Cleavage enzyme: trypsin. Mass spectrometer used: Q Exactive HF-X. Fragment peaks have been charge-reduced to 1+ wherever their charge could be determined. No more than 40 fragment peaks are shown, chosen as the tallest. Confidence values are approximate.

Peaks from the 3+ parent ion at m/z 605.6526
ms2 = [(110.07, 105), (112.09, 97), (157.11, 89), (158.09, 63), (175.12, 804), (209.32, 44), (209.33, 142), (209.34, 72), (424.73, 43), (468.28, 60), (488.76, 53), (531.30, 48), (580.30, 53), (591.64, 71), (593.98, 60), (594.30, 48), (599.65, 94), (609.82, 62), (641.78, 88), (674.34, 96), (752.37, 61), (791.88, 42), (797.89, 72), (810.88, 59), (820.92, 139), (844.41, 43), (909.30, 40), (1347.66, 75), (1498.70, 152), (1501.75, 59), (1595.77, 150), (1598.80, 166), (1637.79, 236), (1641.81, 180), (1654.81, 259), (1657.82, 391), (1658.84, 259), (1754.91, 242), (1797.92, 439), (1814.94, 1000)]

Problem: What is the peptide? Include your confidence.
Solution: (+304.21)-EREEQIEEHRR (99%)

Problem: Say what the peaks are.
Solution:
immonium H 110.07
immonium R-NH3 112.09
y(1)-H2O 157.11
y(1)-NH3 158.09
y(1) 175.12
b(4)^2 424.73
y(3) 468.28
b(5)^2 488.76
y(4)-NH3 580.30
prec-H2O^3 599.65
b(7)^2 609.82
b(8)^2 674.34
b(10)^2 820.92
b(8) 1347.66
prec 1814.94

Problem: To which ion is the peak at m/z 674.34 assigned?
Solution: mz=674.34; ion=b(8)^2; description=the first 8 residues (EREEQIEE), charge 2+